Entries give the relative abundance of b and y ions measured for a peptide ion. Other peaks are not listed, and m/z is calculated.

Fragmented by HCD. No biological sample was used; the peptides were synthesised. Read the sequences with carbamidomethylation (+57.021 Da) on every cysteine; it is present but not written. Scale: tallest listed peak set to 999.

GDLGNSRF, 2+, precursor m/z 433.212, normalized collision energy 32
166.086 190 y1
173.056 80 b2
322.187 20 y2
343.161 10 b4
409.219 100 y3
523.262 240 y4
580.284 999 y5
693.368 180 y6
700.337 20 b7

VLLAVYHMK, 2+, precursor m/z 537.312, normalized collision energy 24
147.113 30 y1
213.160 759 b2
278.153 60 y2
326.244 170 b3
374.694 20 y6++
397.281 100 b4
415.212 50 y3
431.236 509 y7++
487.778 220 y8++
496.349 40 b5
578.276 200 y4
677.344 270 y5
748.381 589 y6
796.472 30 b7
861.465 999 y7
927.512 20 b8
974.549 80 y8

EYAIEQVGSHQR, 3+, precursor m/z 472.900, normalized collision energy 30
175.119 100 y1
220.622 40 y3++
264.138 30 y4++
292.649 150 y5++
293.113 90 b2
303.178 150 y2
342.183 160 y6++
364.150 40 b3
406.212 130 y7++
440.236 130 y3
470.733 490 y8++
527.268 430 y4
562.794 250 y10++
584.290 999 y5
644.326 30 y11++
683.358 559 y6
811.417 200 y7
940.460 180 y8

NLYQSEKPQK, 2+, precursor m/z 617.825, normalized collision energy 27
147.113 120 y1
228.134 789 b2
275.171 20 y2
372.224 470 y3
391.198 509 b3
422.730 50 y7++
500.319 220 y4
504.261 999 y8++
519.256 90 b4
560.803 290 y9++
606.288 50 b5
629.362 120 y5
716.394 569 y6
735.331 60 b6
844.452 579 y7
863.426 30 b7
1007.516 849 y8
1088.537 50 b9

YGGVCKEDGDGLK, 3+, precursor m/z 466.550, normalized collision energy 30
147.113 150 y1
221.092 100 b2
260.197 10 y2
278.114 50 b3
317.218 140 y3
431.219 40 y8++
432.245 20 y4
489.267 170 y5
511.235 360 y9++
560.769 60 y10++
589.280 240 y11++
604.294 110 y6
617.790 999 y12++
733.336 190 y7
861.431 100 y8
1021.462 110 y9

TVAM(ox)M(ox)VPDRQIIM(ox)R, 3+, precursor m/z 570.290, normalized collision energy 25
201.123 220 b2
272.160 20 b3
522.785 90 y8++
572.319 30 y9++
645.836 80 y10++
719.354 90 y11++
754.873 999 y12++
804.407 20 y13++

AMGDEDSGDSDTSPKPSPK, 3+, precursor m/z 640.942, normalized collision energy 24
203.085 160 b2
260.106 30 b3
375.133 40 b4
421.243 20 y8++
428.250 20 y4
504.176 20 b5
522.272 20 y10++
579.786 10 y11++
608.296 60 y12++
619.203 10 b6
651.812 110 y13++
653.398 20 y6
709.326 160 y14++
773.847 130 y15++
831.360 80 y16++
841.478 10 y8
859.871 999 y17++
925.391 20 y18++